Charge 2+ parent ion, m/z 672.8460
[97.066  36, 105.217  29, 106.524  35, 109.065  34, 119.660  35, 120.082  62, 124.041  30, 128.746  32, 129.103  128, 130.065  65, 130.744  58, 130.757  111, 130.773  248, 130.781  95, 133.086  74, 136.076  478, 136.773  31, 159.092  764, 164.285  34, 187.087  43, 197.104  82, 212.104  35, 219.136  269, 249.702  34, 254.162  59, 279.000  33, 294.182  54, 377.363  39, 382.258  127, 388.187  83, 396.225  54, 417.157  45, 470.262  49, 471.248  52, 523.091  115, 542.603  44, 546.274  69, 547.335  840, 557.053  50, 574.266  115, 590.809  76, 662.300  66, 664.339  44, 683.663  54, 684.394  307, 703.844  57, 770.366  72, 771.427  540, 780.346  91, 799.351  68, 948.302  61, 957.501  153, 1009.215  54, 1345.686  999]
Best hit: (pyro)-QLYWSHPRKF (99%)
PTMs: cyclisation to pyroglutamate on the N-terminus; Chemical formula: C66H89N17O14; Protein match: Small ribosomal subunit protein uS14 (RPS29, P62273); Order taken from the database: Q1-Y3, P7-R8, K9-F10
Marked peaks:
| m/z | ion |
|---|---|
| 547.34 | y4 |
| 159.09 | imm. W |
| 771.43 | y6 |
| 136.08 | imm. Y |
| 684.39 | y5 |
| 957.50 | y7 |
| 382.26 | internal PRK |
| 574.27 | b4 |
| 780.35 | b6-18 |
| 388.19 | b3 |
| 546.27 | a4 |
| 120.08 | imm. F |
| 254.16 | internal PR |
| 294.18 | y2 |
| 664.34 | prec-17^2 |

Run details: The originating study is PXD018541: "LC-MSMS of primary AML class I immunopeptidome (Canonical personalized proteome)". Biological source: Homo sapiens. Experimental condition: material: leukemic blasts; clinical group: acute myeloid leukemia; extract: MHC class I peptides. Which protease was used? None; the peptides were measured undigested. Mass spectrometer: Q Exactive HF.